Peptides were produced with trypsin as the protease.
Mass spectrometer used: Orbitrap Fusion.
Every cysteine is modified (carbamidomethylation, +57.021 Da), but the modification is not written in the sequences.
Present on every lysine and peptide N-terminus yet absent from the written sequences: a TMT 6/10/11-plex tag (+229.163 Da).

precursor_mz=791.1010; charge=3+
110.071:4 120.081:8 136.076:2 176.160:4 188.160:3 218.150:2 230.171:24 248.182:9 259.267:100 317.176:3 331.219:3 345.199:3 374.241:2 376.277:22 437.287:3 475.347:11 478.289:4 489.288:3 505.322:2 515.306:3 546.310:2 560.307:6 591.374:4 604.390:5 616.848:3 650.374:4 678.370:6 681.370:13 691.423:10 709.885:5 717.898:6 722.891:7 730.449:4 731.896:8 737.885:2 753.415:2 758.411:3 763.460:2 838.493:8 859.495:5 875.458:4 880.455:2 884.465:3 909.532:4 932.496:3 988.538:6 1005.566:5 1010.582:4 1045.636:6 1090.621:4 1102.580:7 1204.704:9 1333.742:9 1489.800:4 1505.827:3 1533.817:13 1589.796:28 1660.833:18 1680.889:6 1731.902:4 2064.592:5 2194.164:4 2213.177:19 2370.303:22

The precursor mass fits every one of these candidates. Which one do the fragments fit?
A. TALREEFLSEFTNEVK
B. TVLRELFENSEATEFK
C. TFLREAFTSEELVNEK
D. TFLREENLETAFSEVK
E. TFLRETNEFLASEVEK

The answer is D, TFLREENLETAFSEVK. Matches among the b and y ions: 5 for A, 3 for B, 6 for C, 19 for D and 10 for E.

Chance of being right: 99%
Ion assignments:
230.171 → intact tag
376.277 → y1+
1533.817 → b11+
681.370 → b9++
475.347 → y2+
691.423 → y4+
838.493 → y5+
120.081 → immonium F
731.896 → b10++
1102.580 → b7-NH3+
722.891 → b10-H2O++
988.538 → b6-NH3+
1680.889 → b12+
560.307 → b7++
1005.566 → b6+
604.390 → y3+
859.495 → b5-NH3+
730.449 → b4-NH3+
909.532 → y6+
591.374 → b3+
875.458 → b13-H2O++
478.289 → b2+
1010.582 → y7+
884.465 → b13++
331.219 → b1+
758.411 → b11-H2O++
1505.827 → a11+
616.848 → b8++
546.310 → internal FLRE
374.241 → b4++